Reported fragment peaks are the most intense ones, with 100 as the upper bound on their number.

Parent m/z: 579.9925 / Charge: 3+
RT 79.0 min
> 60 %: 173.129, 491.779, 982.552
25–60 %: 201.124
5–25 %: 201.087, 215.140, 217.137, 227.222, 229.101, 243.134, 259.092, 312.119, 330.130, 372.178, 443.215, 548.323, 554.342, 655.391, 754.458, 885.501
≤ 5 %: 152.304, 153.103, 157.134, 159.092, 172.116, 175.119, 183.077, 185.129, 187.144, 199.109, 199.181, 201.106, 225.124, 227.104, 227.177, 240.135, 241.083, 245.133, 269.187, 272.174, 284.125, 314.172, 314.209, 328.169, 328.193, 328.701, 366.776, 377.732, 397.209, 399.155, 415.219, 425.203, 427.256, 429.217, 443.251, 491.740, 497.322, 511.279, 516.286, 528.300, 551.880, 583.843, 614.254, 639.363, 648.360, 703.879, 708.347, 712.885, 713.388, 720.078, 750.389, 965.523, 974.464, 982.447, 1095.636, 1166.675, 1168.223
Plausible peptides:
1) SIIEEAIPMVTGPKPR, very high
Formula: C77H132N20O23S | Monoisotopic mass: 1736.9495 Da | Explained intensity: 84% | Protein match: Vitellogenin 5 precursor (vtg5, A0A8M1N6R0) | Residues: 746-761 | Species: Danio rerio | Neutral mass: 1736.956 Da
Annotated peaks: 982.55 (y9), 173.13 (a2), 491.78 (y9(2+)), 201.12 (b2), 330.13 (internal EEA), 243.13 (internal IE), 655.39 (y6), 215.14 (internal IE-CO), 754.46 (y7), 443.22 (internal IEEA), 201.09 (internal EA), 548.32 (y10(2+)), 312.12 (internal EEA-H2O), 554.34 (y5), 229.10 (internal PM), 885.50 (y8), 259.09 (internal EE), 372.18 (internal IEE), 201.11 (internal PM-CO), 328.17 (internal PMV), 314.21 (b3), 965.52 (y9-NH3), 157.13 (internal AI-CO), 497.32 (y4), 377.73 (y7(2+)), 443.25 (b4), 1095.64 (y10), 583.84 (y11(2+)), 648.36 (y12(2+)), 1166.68 (y11), 241.08 (internal EE-H2O), 183.08 (internal EA-H2O), 175.12 (y1), 185.13 (internal AI), 639.36 (y12-H2O(2+)), 225.12 (internal IE-H2O), 429.22 (internal PMVT), 314.17 (internal EAI), 712.89 (y13(2+)), 703.88 (y13-H2O(2+)), 272.17 (y2), 199.18 (internal II-CO), 227.18 (internal II)

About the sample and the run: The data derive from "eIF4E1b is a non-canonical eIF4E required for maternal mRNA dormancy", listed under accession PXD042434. Species: Danio rerio. Protein cleavage by trypsin. Dissociation method: HCD.